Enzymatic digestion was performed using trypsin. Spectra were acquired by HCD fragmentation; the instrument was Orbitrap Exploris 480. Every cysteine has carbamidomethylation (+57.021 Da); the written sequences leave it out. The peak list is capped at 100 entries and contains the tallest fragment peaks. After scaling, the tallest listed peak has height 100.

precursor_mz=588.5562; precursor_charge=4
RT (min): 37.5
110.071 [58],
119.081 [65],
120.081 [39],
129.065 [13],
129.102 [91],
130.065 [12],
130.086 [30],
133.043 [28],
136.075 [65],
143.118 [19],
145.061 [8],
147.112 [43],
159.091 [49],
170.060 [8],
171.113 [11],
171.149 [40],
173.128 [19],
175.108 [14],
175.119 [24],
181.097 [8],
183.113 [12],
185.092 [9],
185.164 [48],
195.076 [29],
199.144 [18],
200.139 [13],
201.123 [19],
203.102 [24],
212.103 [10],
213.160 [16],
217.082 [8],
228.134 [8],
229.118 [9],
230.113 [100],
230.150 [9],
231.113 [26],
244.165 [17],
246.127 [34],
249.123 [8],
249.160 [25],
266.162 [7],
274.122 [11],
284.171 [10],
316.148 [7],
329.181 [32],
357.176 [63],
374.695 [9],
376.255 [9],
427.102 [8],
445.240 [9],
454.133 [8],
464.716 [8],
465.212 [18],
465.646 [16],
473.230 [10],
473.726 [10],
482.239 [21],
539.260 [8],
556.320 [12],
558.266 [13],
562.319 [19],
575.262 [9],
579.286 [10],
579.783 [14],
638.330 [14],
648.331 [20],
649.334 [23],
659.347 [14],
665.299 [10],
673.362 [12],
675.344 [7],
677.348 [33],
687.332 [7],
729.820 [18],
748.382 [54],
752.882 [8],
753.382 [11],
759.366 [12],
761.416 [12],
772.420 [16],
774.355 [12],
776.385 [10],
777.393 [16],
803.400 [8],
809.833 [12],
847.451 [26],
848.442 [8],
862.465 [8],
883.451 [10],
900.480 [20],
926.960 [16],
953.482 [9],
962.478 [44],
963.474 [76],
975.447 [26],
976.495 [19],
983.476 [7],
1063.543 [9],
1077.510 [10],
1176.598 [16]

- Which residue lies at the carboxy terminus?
  K (lysine).

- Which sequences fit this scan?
  TQVVAGTMHHLTVEVADGETKK
Estimated probability: 0.99
Alternatives: none in contention

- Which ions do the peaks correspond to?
  110.071 = imm H, 129.102 = y1-18, 130.086 = y1-17, 147.112 = y1, 212.103 = b2-18, 228.134 = int. VAG, 230.113 = b2, 329.181 = b3, 374.695 = y7(2+), 376.255 = y3, 562.319 = y5, 579.783 = b11-17(2+), 677.348 = y6, 748.382 = y7, 752.882 = b14(2+), 753.382 = b14(2+) isotope, 847.451 = y8, 926.960 = y17(2+), 953.482 = y18-18(2+), 962.478 = y18(2+), 976.495 = y9, 1176.598 = y11